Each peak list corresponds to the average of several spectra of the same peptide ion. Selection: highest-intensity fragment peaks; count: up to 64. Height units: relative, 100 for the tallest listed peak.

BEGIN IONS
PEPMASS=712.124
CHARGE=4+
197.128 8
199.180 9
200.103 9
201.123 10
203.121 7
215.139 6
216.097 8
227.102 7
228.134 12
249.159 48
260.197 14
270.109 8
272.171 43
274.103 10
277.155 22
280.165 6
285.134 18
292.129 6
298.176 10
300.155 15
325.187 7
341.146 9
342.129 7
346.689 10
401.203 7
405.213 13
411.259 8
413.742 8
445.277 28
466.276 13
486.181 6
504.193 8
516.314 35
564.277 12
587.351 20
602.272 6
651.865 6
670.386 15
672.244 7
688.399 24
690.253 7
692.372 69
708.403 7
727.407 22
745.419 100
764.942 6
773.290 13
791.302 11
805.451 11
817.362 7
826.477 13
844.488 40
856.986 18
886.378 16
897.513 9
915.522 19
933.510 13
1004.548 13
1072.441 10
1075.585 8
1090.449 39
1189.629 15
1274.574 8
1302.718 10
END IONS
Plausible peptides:
1. LYQPQDATTN[+0.9840]PSLILNAAQIPEYRK: firm, 98%
Calculated mass: 2844.4658 Da
Matched intensity: 31%
Bond coverage: 13 of 24
From protein: Transaldolase B (talB, P0A870)
Residues: 26-50
Taxon: Escherichia coli
Fragment ions: 249.159 -> a2, 277.155 -> b2, 280.165 -> internal PSL-18, 298.176 -> internal PSL, 341.146 -> internal PQD, 346.689 -> y5^2, 405.213 -> b3, 411.259 -> internal PSLI, 466.276 -> y3, 651.865 -> y11^2, 692.372 -> y5, 708.403 -> y12^2, 764.942 -> y13^2, 805.451 -> y6, 856.986 -> y15^2, 933.510 -> y7, 1004.548 -> y8, 1075.585 -> y9, 1189.629 -> y10, 1302.718 -> y11

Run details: Biological source: Escherichia coli. How were the ions fragmented? By HCD.